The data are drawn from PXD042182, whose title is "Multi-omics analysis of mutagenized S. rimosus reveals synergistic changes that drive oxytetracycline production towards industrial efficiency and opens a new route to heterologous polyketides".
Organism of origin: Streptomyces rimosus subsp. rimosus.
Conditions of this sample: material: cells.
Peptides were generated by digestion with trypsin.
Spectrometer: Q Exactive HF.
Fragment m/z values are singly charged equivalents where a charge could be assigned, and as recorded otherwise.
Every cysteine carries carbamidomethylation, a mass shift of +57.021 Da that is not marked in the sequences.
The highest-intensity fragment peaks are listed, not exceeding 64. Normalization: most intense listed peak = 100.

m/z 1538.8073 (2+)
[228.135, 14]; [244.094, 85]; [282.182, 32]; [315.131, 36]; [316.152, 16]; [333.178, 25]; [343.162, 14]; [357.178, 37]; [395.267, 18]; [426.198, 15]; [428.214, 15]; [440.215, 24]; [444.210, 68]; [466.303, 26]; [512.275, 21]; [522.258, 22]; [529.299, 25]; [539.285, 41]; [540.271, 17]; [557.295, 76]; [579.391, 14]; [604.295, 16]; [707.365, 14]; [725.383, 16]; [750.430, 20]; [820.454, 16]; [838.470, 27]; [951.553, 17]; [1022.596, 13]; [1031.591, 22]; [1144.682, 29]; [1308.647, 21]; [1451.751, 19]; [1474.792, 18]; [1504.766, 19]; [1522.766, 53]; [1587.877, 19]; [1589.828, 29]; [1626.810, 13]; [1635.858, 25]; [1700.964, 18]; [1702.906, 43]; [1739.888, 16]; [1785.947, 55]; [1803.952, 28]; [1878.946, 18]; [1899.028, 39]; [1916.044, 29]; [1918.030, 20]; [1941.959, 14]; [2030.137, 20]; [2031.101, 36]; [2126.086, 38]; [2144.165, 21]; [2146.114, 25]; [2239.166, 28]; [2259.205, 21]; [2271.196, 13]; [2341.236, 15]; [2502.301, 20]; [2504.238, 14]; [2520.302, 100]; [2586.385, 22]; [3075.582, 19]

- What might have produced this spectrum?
  #1 TVDQLPALLALSDLHLTNDDLTLLNEASA, 99%

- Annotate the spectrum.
  604.295 y(6), 1626.810 y(15), 1739.888 y(16), 1941.959 y(18), 2126.086 y(20), 2239.166 y(21), 2520.302 y(24), 316.152 b(3), 444.210 b(4), 557.295 b(5), 725.383 b(7), 838.470 b(8), 951.553 b(9), 1022.596 b(10), 1587.877 b(15), 1700.964 b(16), 1916.044 b(18), 2031.101 b(19), 2146.114 b(20), 2259.205 b(21), 2586.385 b(24), 2502.301 y(24)-H2O, 426.198 b(4)-H2O, 539.285 b(5)-H2O, 540.271 b(5)-NH3, 707.365 b(7)-H2O, 820.454 b(8)-H2O, 1899.028 b(18)-NH3, 529.299 a(5), 228.135 internal-LN, 244.094 internal-DQ, 282.182 internal-LPA, 315.131 internal-NEA, 343.162 internal-VDQ, 357.178 internal-DQL, 395.267 internal-LPAL, 428.214 internal-LNEA, 466.303 internal-PALLA, 579.391 internal-PALLAL

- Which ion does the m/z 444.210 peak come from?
  mz=444.210; ion=b(4); description=the first 4 residues (TVDQ), charge 1+